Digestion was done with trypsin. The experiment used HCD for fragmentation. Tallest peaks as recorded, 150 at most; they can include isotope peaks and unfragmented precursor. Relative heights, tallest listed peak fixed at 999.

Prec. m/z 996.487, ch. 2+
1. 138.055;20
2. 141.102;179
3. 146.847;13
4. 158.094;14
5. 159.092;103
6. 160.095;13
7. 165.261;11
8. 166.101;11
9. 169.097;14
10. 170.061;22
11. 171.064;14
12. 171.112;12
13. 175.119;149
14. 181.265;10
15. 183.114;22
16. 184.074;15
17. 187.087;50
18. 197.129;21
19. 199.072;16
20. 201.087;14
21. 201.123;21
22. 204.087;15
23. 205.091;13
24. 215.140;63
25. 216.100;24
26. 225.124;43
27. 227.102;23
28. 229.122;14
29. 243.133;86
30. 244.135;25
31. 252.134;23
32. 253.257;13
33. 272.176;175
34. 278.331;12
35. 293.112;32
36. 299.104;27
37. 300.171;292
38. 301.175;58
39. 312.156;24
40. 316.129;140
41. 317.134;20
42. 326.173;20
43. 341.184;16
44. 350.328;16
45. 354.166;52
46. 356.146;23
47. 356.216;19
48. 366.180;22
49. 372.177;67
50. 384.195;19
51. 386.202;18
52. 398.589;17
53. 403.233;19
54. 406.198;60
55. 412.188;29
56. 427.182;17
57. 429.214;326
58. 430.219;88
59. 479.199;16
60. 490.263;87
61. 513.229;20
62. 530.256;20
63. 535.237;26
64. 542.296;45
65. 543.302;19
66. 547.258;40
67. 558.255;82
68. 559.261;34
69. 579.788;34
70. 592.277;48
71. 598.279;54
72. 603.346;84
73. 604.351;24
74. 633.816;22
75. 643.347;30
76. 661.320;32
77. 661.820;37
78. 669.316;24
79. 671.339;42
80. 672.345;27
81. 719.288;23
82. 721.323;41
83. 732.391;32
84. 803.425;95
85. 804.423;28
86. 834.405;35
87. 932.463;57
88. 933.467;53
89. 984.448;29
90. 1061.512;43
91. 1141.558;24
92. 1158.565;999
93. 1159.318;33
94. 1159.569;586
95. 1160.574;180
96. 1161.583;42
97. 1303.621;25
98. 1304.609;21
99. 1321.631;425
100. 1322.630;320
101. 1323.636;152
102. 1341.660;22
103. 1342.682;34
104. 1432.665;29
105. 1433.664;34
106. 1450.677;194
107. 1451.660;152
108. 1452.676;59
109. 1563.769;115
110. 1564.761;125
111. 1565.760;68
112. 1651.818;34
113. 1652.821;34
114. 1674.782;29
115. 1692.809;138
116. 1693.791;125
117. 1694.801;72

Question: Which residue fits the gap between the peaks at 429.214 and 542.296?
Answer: Gap of 113.082 observed, consistent with residue mass 113.084 for leucine or isoleucine (L/I).

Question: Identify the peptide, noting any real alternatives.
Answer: IWELEYPEEAEISLDR (very strong)

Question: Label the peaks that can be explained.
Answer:
- 175.12: y1
- 403.23: y3
- 490.26: y4
- 603.35: y5
- 732.39: y6
- 803.43: y7
- 932.46: y8
- 1061.51: y9
- 1158.57: y10
- 579.79: y10²⁺
- 1321.63: y11
- 661.32: y11²⁺
- 1450.68: y12
- 1563.77: y13
- 1692.81: y14
- 300.17: b2
- 429.21: b3
- 542.30: b4
- 671.34: b5
- 834.41: b6
- 158.09: y1-NH3
- 386.20: y3-NH3
- 1303.62: y11-H2O
- 1432.67: y12-H2O
- 1433.66: y12-NH3
- 1674.78: y14-H2O
- 272.18: a2
- 643.35: a5
- 183.11: internal IS-H2O
- 201.09: internal EA
- 201.12: internal IS
- 215.14: internal EL-CO
- 225.12: internal EL-H2O
- 227.10: internal PE
- 243.13: internal EL
- 293.11: internal EY
- 316.13: internal WE
- 354.17: internal ELE-H2O
- 356.15: internal PEE
- 372.18: internal ELE
- 406.20: internal LEY
- 427.18: internal PEEA
- 535.24: internal ELEY
- 558.26: internal WELE
- 159.09: imm W
- 160.10: imm W iso1
- 244.14: internal EL iso1
- 301.18: b2 iso1
- 317.13: internal WE iso1
- 430.22: b3 iso1
- 543.30: b4 iso1
- 559.26: internal WELE iso1
- 604.35: y5 iso1
- 661.82: y11²⁺ iso1
- 672.35: b5 iso1
- 804.42: y7 iso1
- 933.47: y8 iso1
- 1159.57: y10 iso1
- 1160.57: y10 iso2
- 1161.58: y10 iso3
- 1322.63: y11 iso1
- 1323.64: y11 iso2
- 1564.76: y13 iso1
- 1565.76: y13 iso2

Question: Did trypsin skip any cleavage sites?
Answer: None were missed.

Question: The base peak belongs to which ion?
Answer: That's y10 at m/z 1158.565, in other words the last 10 residues (PEEAEISLDR), charge 1+.

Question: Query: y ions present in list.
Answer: y1, y3, y4, y5, y6, y7, y8, y9, y10, y11, y12, y13 and y14.